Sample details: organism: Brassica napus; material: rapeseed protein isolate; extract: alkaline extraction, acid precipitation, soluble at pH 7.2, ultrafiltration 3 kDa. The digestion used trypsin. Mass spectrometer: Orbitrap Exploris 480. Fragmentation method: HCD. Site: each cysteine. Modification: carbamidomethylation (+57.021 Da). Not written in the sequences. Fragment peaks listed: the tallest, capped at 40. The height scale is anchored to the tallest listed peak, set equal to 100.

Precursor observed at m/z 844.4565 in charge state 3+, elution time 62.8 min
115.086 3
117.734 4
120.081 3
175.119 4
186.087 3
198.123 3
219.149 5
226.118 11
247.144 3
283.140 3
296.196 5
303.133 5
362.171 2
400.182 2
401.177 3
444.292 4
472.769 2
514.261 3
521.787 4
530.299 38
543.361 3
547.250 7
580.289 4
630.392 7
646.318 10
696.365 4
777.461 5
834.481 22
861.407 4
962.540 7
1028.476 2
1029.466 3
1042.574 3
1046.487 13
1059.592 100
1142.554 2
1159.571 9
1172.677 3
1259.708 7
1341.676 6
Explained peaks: [(175.119, "y1"), (444.292, "y3"), (543.361, "y4"), (630.392, "y5"), (777.461, "y6"), (834.481, "y7"), (962.540, "y8"), (1059.592, "y9"), (530.299, "y9++"), (1172.677, "y10"), (1259.708, "y11"), (247.144, "b2"), (362.171, "b3"), (547.250, "b5"), (646.318, "b6"), (861.407, "b8"), (1046.487, "b10"), (1159.571, "b11"), (472.769, "y8-H2O++"), (1042.574, "y9-NH3"), (521.787, "y9-NH3++"), (401.177, "b4-H2O"), (1028.476, "b10-H2O"), (1029.466, "b10-NH3"), (1142.554, "b11-NH3"), (1341.676, "b13-H2O"), (219.149, "a2"), (186.087, "internal GQ"), (198.123, "internal PQ-CO"), (226.118, "internal PQ"), (283.140, "internal PQG"), (400.182, "internal DGQV"), (120.081, "immonium F")]
Leading candidate: VFDGQVSQGQLLSIPQGFSVVK[Acetyl]R
Confidence: highly likely
Molecular formula: C114H183N31O34; Calculated monoisotopic mass: 2530.3544 Da; Precursor error: -2.6 ppm; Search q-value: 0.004; Precursor neutral mass: 2530.348 Da